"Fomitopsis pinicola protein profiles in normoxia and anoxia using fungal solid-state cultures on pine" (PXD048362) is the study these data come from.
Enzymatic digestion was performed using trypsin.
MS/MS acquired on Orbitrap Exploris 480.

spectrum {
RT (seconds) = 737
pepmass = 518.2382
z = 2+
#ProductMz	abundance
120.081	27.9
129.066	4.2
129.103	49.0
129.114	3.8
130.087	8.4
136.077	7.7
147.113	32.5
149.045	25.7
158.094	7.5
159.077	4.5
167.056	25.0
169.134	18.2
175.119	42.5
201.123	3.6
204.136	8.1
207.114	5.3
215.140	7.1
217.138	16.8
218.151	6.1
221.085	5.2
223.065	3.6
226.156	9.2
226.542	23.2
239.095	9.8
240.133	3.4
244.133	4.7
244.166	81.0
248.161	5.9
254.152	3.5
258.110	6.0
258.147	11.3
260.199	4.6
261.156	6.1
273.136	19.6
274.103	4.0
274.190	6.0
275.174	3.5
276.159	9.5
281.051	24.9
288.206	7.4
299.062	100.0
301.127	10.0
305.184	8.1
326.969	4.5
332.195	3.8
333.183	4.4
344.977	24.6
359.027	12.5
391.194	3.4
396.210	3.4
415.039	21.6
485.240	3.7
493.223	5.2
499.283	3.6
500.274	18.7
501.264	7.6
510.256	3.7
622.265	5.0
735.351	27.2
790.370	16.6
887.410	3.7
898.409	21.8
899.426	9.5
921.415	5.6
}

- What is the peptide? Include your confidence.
  HYLEC[+57.0215]SAR, very high, 99%

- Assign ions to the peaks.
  {"imm(R)": 129.114, "imm(Y)": 136.077, "y1-NH3": 158.094, "y1": 175.119, "a2": 273.136, "b2": 301.127, "y3": 333.183, "b3-H2O": 396.210, "y4": 493.223, "y5": 622.265, "y6": 735.351, "y7": 898.409}